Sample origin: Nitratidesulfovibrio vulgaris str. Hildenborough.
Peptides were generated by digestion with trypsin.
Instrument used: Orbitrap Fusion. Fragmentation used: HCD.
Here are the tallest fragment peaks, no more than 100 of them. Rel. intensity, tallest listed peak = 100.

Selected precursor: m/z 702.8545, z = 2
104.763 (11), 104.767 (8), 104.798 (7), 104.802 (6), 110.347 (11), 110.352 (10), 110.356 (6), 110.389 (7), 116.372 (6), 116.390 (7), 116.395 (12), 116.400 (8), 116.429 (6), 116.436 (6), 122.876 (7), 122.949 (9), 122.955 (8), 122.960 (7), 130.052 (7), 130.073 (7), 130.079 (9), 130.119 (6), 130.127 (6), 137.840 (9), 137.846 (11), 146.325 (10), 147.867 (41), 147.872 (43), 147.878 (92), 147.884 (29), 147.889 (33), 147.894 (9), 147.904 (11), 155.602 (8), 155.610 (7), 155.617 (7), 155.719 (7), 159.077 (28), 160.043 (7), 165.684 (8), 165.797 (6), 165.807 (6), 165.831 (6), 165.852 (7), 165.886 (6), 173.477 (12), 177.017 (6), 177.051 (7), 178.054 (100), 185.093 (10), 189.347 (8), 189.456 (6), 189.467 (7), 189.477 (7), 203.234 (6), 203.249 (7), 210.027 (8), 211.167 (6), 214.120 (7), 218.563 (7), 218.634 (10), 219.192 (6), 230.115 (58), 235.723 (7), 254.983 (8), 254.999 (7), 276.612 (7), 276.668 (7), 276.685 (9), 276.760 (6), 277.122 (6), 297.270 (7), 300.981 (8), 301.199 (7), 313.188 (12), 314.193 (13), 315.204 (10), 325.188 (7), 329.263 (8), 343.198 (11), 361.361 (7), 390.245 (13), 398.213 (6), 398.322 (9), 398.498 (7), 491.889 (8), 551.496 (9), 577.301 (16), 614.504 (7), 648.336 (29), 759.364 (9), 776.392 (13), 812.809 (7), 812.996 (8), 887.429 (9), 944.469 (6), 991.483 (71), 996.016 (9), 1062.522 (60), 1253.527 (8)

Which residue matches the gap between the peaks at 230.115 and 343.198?
The residue matching the gap of 113.083 is leucine or isoleucine (L/I), residue mass 113.084.

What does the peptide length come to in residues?
15 residues in total.

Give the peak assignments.
577.301: y6, 648.336: y7 +A, 776.392: y8 +Q, 991.483: y10 +SQ, 1062.522: y11 +A, 159.077: b2 +SA, 230.115: b3 +A, 343.198: b4 +L, 759.364: y8-NH3, 887.429: y9-NH3, 325.188: b4-H2O, 315.204: a4

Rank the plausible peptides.
SAALASQQAGSGQTK 0.99

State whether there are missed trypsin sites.
Missed sites: 0.

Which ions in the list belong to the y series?
y6, y7, y8, y10 and y11.

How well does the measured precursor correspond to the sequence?
The deviation from the calculated m/z of 702.8575 is -4.3 ppm.